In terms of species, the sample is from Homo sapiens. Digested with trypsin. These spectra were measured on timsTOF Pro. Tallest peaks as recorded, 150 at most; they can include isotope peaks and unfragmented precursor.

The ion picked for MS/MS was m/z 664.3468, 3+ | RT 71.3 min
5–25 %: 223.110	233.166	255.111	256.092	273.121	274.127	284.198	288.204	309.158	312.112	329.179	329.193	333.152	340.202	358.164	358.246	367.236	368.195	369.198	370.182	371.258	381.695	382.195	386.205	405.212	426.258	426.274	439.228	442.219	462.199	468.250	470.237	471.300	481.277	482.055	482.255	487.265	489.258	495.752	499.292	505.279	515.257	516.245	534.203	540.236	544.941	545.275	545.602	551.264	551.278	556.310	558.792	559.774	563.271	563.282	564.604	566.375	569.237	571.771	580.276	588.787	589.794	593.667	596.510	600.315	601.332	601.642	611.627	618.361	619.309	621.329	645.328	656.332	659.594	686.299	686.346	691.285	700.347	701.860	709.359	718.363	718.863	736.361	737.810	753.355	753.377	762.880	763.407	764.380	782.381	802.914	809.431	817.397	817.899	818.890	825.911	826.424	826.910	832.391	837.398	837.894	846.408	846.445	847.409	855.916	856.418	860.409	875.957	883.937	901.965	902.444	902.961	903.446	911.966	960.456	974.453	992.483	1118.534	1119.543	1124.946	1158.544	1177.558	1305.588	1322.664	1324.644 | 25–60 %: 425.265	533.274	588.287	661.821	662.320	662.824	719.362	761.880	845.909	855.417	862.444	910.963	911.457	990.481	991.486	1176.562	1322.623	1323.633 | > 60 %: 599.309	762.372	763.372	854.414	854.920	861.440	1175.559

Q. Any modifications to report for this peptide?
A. Yes, report propionamide on C14.

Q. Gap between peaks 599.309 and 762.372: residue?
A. The interval measures 163.063 and matches tyrosine (Y), residue mass 163.063.

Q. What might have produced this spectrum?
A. AVIGQSLFGQEVYC(pam)HLR
Chance of being right: 0.99

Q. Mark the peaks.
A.
| m/z | ion |
|---|---|
| 255.111 | GQS-H2O internal |
| 273.121 | GQS internal |
| 284.198 | b3 |
| 288.204 | y2 |
| 312.112 | C(pam)H internal |
| 381.695 | y5++ |
| 382.195 | y5++ iso1 |
| 386.205 | IGQS internal |
| 405.212 | SLFG internal |
| 425.265 | y3 |
| 462.199 | FGQE internal |
| 495.752 | y7++ |
| 551.264 | y8-NH3++ |
| 556.310 | b6 |
| 559.774 | y8++ |
| 588.287 | y9++ |
| 588.787 | y9++ iso1 |
| 599.309 | y4 |
| 600.315 | y4 iso1 |
| 661.821 | y10++ |
| 662.320 | y10++ iso1 |
| 662.824 | y10++ iso2 |
| 709.359 | y11-H2O++ |
| 718.363 | y11++ |
| 718.863 | y11++ iso1 |
| 753.355 | y12-NH3++ |
| 761.880 | y12++ |
| 762.372 | y5 |
| 763.372 | y5 iso1 |
| 764.380 | y5 iso2 |
| 817.397 | y13-NH3++ |
| 817.899 | y13-NH3++ iso1 |
| 825.911 | y13++ |
| 845.909 | y14-NH3++ |
| 846.408 | y14-NH3++ iso1 |
| 854.414 | y14++ |
| 854.920 | y14++ iso1 |
| 855.417 | y14++ iso2 |
| 855.916 | y14++ iso3 |
| 861.440 | y6 |
| 862.444 | y6 iso1 |
| 901.965 | y15-H2O++ |
| 902.444 | y15-NH3++ |
| 910.963 | y15++ |
| 911.457 | y15++ iso1 |
| 911.966 | y15++ iso2 |
| 990.481 | y7 |
| 991.486 | y7 iso1 |
| 992.483 | y7 iso2 |
| 1118.534 | y8 |
| 1119.543 | y8 iso1 |
| 1158.544 | y9-NH3 |
| 1175.559 | y9 |
| 1176.562 | y9 iso1 |
| 1177.558 | y9 iso2 |
| 1322.623 | y10 |
| 1323.633 | y10 iso1 |
| 1324.644 | y10 iso2 |

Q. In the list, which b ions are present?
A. b3 and b6.

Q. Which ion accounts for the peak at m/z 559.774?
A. The ion y8++ gives the peak at m/z 559.774; it corresponds to the last 8 residues (QEVYCHLR), charge 2+.

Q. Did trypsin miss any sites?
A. It has none.

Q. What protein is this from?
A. Cytosolic 10-formyltetrahydrofolate dehydrogenase (ALDH1L1, O75891), residues 4 to 20.